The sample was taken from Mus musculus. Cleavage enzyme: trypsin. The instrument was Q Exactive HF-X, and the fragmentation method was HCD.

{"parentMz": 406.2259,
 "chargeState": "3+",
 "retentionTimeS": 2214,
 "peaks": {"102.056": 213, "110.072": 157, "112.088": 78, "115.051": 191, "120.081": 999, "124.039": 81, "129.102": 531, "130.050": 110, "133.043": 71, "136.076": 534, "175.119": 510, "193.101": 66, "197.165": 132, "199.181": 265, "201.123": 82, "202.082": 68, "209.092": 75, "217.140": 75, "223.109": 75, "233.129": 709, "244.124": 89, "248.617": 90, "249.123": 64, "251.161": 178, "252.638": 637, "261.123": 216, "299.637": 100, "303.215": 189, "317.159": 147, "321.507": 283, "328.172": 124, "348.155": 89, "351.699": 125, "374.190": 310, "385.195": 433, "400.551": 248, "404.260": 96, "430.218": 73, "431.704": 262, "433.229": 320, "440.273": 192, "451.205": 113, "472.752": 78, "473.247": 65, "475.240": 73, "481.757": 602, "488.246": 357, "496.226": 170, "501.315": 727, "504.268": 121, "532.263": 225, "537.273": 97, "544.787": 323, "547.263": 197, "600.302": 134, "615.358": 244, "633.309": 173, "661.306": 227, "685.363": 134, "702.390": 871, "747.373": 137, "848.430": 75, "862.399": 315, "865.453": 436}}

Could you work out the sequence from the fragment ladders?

At charge 3+, a precursor m/z of 406.2259 gives a neutral mass of 1215.656 Da.

y series from the C-terminal end, starting value H2O + H+ (19.018):
y1 175.119: +156.101 = R
y2 303.215: +128.096 = K
y3 440.273: +137.058 = H
y4 600.302: +160.029 = C(+57.02)
y5 747.373: +147.071 = F
y6 862.399: +115.026 = D
Step from the final y ion to the whole peptide (MH+): 354.26 = residues not identified by this step

The steps fix [354.26 Da]DFC[+57.0215]HKR, where a mass stands for residues that they leave open.

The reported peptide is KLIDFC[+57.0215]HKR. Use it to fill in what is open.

354.26 Da is KLI, whose residues add up to 354.263.
The peptide's calculated mass is 1215.655 Da.

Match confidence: almost certain
Interpreted peaks: [(120.081, "imm F"), (175.119, "y1"), (488.246, "y7^2+"), (544.787, "y8^2+"), (862.399, "y6"), (374.190, "y5^2+"), (431.704, "y6^2+"), (400.551, "prec-NH3^3+"), (440.273, "y3"), (303.215, "y2"), (110.072, "imm H"), (747.373, "y5"), (600.302, "y4"), (112.088, "imm R-NH3"), (133.043, "imm C(cam)")]
Probably co-isolated: GGNRFEPYSNPTKR [z=4] - b2 115.051, b4 385.195, y3 404.260, y4 501.315, b5 532.263, y5 615.358, b6 661.306, y6 702.390, y7 865.453